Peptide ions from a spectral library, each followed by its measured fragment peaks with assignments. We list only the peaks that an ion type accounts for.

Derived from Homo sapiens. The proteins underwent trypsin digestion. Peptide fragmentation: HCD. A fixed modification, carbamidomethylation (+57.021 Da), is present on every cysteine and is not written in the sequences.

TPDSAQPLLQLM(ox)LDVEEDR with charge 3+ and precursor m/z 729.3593
	peak 175.119 22.1 y1
	peak 183.149 11.3 int. PL-CO
	peak 211.145 9.5 int. PL
	peak 242.150 17.8 int. LQ
	peak 261.127 17.1 int. LM(ox)
	peak 290.146 19.2 y2
	peak 419.189 17.5 y3
	peak 452.288 15.6 int. QPLL
	peak 472.205 11.8 b5
	peak 499.215 17.9 int. PDSAQ
	peak 548.233 34.4 y4
	peak 568.270 10.8 y9(2+)
	peak 582.253 28.8 b6-H2O
	peak 583.240 9.4 b6-NH3
	peak 600.264 100.0 b6
	peak 623.294 16.1 y10-H2O(2+)
	peak 647.301 54.9 y5
	peak 708.029 10.1 precursor-CH4SO(3+)
	peak 761.914 10.6 y13-CH4SO(2+)
	peak 762.325 81.6 y6
	peak 793.910 10.1 y13(2+)
	peak 810.401 54.4 b8
	peak 875.412 85.1 y7
	peak 905.475 10.2 b9-H2O
	peak 923.487 25.5 b9
	peak 958.450 34.6 y8-CH4SO
	peak 1022.448 49.0 y8
	peak 1051.544 32.2 b10
	peak 1071.535 25.8 y9-CH4SO
	peak 1135.533 35.6 y9
	peak 1263.589 11.5 y10
Match confidence: 98%

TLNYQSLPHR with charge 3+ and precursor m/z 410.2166
	peak 110.071 9.9 imm(H)
	peak 136.075 27.0 imm(Y)
	peak 175.118 37.4 y1
	peak 187.143 100.0 a2
	peak 201.123 2.6 int. SL
	peak 205.118 6.9 y3(2+)
	peak 215.138 14.2 b2
	peak 228.134 4.4 int. LN
	peak 235.119 11.3 int. PH
	peak 250.118 29.4 int. NY-CO
	peak 278.112 9.4 int. NY
	peak 292.127 4.9 int. YQ
	peak 312.176 8.9 y2
	peak 329.182 2.9 b3
	peak 391.217 2.6 y3-H2O
	peak 392.203 7.5 y3-NH3
	peak 522.316 9.7 y4
	peak 609.345 37.8 y5
	peak 719.390 2.7 y6-H2O
	peak 720.375 10.2 y6-NH3
	peak 737.406 20.3 y6
Match confidence: 99%

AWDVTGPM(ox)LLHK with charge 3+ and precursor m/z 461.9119
	peak 110.073 6.7 imm(H)
	peak 130.087 7.4 y1-NH3
	peak 147.114 19.5 y1
	peak 159.093 23.0 imm(W)
	peak 187.109 100.0 int. DV-CO
	peak 215.104 43.5 int. DV
	peak 230.130 81.9 a2
	peak 258.126 48.3 b2
	peak 266.163 13.0 y2-H2O
	peak 284.174 29.1 y2
	peak 302.116 20.2 int. WD
	peak 316.153 10.7 int. DVT
	peak 345.721 10.3 y6-CH4SO(2+)
	peak 373.152 14.6 b3
	peak 374.231 8.9 y7-CH4SO(2+)
	peak 377.721 33.8 y6(2+)
	peak 397.262 11.2 y3
	peak 406.231 32.5 y7(2+)
	peak 424.756 12.2 y8-CH4SO(2+)
	peak 447.751 12.8 y8-H2O(2+)
	peak 456.756 64.3 y8(2+)
	peak 506.290 7.4 y9(2+)
	peak 510.344 10.7 y4
	peak 563.805 15.3 y10(2+)
	peak 657.376 7.8 y5
	peak 690.434 12.5 y6-CH4SO
	peak 747.456 28.0 y7-CH4SO
	peak 754.433 30.6 y6
	peak 811.455 48.1 y7
	peak 848.504 30.5 y8-CH4SO
	peak 912.504 49.0 y8
Match confidence: 99%

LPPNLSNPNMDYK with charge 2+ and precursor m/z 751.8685
	peak 129.102 10.4 y1-H2O
	peak 130.086 5.0 y1-NH3
	peak 136.076 17.0 imm(Y)
	peak 147.113 11.2 y1
	peak 183.149 52.3 a2
	peak 211.144 28.5 b2
	peak 212.103 10.5 int. PN
	peak 292.165 2.0 y2-H2O
	peak 309.155 2.5 int. PPN
	peak 310.176 31.2 y2
	peak 325.186 2.2 int. PNL
	peak 422.240 6.4 b4
	peak 425.203 2.8 y3
	peak 458.171 2.8 int. PNMD
	peak 535.324 1.8 b5
	peak 623.313 5.1 int. PPNLSN
	peak 646.801 14.2 y11(2+)
	peak 686.321 1.7 y12-H2O(2+)
	peak 695.326 100.0 y12(2+)
	peak 767.339 19.3 y6
	peak 881.379 6.7 y7
	peak 968.415 13.7 y8
	peak 1193.553 1.9 b11
	peak 1195.538 5.7 y10
	peak 1275.567 2.2 y11-NH3
	peak 1292.595 51.5 y11
Match confidence: 99%

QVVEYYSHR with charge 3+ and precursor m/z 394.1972
	peak 110.072 3.1 imm(H)
	peak 136.076 100.0 imm(Y)
	peak 175.119 20.7 y1
	peak 200.140 8.6 a2
	peak 201.124 14.1 int. VE-CO
	peak 210.124 13.7 b2-H2O
	peak 211.108 3.7 b2-NH3
	peak 228.135 1.5 b2
	peak 229.119 18.2 int. VE
	peak 309.193 11.3 b3-H2O
	peak 310.174 6.1 b3-NH3
	peak 312.178 16.1 y2
	peak 381.200 3.5 y3-H2O
	peak 392.183 3.1 int. VEY
	peak 399.211 82.4 y3
	peak 418.688 3.7 y6-H2O(2+)
	peak 438.235 35.1 b4-H2O
	peak 544.268 4.0 y4-H2O
	peak 562.274 40.6 y4
	peak 601.299 29.2 b5-H2O
	peak 725.338 23.0 y5
	peak 854.381 8.1 y6
Match confidence: 99%